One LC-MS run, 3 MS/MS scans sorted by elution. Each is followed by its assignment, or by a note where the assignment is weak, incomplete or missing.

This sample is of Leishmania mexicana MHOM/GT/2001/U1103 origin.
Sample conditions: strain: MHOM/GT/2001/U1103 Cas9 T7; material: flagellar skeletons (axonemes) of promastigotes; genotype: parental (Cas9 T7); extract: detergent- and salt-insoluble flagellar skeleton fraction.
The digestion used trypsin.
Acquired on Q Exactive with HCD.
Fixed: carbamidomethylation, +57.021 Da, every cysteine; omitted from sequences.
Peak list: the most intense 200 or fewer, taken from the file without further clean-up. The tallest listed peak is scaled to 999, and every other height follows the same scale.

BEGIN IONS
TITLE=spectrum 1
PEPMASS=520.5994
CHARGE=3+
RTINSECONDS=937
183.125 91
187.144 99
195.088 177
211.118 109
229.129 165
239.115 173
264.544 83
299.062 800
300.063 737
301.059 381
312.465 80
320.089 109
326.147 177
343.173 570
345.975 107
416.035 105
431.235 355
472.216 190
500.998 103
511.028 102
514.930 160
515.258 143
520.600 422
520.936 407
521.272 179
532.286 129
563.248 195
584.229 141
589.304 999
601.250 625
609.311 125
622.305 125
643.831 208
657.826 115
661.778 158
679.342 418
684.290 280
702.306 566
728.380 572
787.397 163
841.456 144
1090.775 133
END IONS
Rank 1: RADEETLRGTGGAAR [almost certain]
Marked peaks: y5 (431.235), y6 (532.286), y7 (589.304), y12(2+) (609.311), b3 (343.173), b4 (472.216), b5 (601.250), b6 (702.306), b12(2+) (622.305), b13(2+) (657.826), y2-NH3 (229.129), y6-NH3 (515.258), y8-NH3 (728.380), y9-NH3 (841.456), b2-NH3 (211.118), b3-NH3 (326.147), b5-NH3 (584.229), b6-H2O (684.290), prec-NH3(3+) (514.930), prec(3+) (520.600), prec(3+) isotope (520.936), prec(3+) 2nd isotope (521.272)

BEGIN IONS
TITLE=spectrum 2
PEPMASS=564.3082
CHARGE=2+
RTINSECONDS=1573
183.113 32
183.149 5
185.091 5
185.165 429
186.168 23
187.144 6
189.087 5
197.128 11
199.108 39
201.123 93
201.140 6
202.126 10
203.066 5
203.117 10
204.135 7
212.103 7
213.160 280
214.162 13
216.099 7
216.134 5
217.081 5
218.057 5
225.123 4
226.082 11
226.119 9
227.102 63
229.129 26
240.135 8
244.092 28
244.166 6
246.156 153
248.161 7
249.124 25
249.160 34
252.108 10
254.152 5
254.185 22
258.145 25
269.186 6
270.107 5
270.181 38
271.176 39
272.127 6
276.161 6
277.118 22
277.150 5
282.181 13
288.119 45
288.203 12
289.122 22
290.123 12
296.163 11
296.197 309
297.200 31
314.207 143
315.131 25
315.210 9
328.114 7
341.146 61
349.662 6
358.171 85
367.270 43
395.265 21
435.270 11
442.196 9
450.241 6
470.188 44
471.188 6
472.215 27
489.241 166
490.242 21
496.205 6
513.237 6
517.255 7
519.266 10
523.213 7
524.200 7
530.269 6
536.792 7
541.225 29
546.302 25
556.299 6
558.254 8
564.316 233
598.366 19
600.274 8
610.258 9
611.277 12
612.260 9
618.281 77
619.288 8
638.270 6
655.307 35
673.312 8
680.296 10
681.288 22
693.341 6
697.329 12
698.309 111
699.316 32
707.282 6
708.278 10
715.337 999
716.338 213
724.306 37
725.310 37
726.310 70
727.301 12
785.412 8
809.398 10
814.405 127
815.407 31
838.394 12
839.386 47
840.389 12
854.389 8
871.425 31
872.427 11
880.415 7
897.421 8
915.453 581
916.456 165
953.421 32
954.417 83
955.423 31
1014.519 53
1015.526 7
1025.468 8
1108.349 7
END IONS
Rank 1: IVTVPENEAR [almost certain]
Marked peaks: y2 (246.156), y4 (489.241), y5 (618.281), y6 (715.337), y6(2+) (358.171), y7 (814.405), y8 (915.453), y9 (1014.519), b2 (213.160), b3 (314.207), y2-NH3 (229.129), y4-NH3 (472.215), y5-H2O (600.274), y6-H2O (697.329), y6-NH3 (698.309), y6-NH3(2+) (349.662), b3-H2O (296.197), b4-H2O (395.265), a2 (185.165), int. VT-H2O (183.113), int. VP (197.128), int. PE-CO (199.108), int. VT (201.123), int. EN-CO (216.099), int. EN-H2O (226.082), int. PE (227.102), int. EN (244.092), int. NEA (315.131), int. PEN (341.146), int. PENE (470.188), int. PENEA (541.225), a2 isotope (186.168), int. VT isotope (202.126), b2 isotope (214.162), b3-H2O isotope (297.200), b3 isotope (315.210), int. PENE isotope (471.188), y4 isotope (490.242), y5 isotope (619.288), y6-NH3 isotope (699.316), y6 isotope (716.338), y7 isotope (815.407), y8 isotope (916.456), y9 isotope (1015.526)

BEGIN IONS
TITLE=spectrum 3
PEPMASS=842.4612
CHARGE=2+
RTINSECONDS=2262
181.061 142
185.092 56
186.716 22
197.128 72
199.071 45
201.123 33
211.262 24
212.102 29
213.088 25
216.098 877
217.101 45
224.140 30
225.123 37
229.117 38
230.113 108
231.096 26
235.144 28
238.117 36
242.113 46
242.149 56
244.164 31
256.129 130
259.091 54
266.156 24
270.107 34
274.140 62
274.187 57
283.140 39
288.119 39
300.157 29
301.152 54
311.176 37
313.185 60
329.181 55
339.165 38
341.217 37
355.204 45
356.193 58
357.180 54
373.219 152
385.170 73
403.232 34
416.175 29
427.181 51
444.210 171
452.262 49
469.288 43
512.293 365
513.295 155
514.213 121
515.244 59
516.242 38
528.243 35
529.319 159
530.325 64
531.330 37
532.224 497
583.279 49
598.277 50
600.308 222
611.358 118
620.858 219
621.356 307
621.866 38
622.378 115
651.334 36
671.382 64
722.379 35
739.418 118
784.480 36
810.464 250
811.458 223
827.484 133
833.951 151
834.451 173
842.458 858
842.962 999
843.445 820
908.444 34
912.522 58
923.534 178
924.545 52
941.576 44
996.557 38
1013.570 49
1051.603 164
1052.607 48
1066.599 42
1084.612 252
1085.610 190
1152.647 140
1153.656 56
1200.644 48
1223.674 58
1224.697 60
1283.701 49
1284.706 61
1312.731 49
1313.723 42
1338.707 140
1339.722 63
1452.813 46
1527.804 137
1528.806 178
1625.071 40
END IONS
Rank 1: no reliable match